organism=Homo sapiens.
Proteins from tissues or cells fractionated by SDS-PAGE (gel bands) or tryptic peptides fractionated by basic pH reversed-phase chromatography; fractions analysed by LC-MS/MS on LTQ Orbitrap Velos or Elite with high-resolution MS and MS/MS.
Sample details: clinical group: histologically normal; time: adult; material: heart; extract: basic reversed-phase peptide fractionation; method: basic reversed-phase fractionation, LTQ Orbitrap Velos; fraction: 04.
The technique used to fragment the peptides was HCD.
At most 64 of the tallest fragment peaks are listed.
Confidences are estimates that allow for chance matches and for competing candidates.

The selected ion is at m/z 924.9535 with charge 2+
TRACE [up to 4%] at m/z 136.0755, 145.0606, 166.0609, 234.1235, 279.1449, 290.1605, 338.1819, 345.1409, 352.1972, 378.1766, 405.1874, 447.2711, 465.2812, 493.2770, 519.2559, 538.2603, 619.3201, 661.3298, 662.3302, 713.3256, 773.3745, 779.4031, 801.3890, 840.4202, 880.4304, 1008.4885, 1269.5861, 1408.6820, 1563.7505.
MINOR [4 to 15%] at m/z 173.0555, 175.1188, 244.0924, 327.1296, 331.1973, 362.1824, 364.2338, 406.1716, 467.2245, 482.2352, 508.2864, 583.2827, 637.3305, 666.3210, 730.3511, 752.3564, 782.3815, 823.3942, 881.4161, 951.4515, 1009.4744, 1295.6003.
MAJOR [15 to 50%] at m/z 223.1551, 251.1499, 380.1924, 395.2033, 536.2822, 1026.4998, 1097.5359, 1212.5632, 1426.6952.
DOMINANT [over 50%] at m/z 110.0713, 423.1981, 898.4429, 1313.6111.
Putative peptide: [Carbamyl]-ELHITDAQPAFTGSYR
Certainty: fairly confident, 95%
Mods: carbamylation on the N-terminus
Molecular formula: C81H121N23O27
Calculated mass: 1847.8802 Da
Mass error: +6.6 ppm
Explained intensity: 86%
Backbone bonds with an ion: 14 of 15
Protein match: Myosin-binding protein C, cardiac-type (MYBPC3, Q14896)
Organism: Homo sapiens
Annotated peaks:
110.0713: imm H
423.1981: b3
1313.6111: y12
898.4429: y8
1097.5359: y10
251.1499: int. LH
1426.6952: y13
223.1551: int. LH-CO
1212.5632: y11
395.2033: a3
1026.4998: y9
536.2822: b4
173.0555: b1
175.1188: y1
752.3564: b6
782.3815: y14++
583.2827: y5
364.2338: int. LHI
881.4161: y8-NH3
730.3511: y6
482.2352: y4
823.3942: b7
467.2245: b8-H2O++
637.3305: b5
951.4515: b8
1009.4744: y9-NH3
1295.6003: y12-H2O
508.2864: a4
352.1972: int. HIT
801.3890: y7
136.0755: imm Y
1563.7505: y14
1408.6820: y13-H2O
338.1819: y2
145.0606: a1
619.3201: b5-H2O
773.3745: y14-H2O++
1008.4885: y9-H2O
405.1874: b3-H2O
880.4304: y8-H2O
465.2812: int. LHIT
713.3256: y6-NH3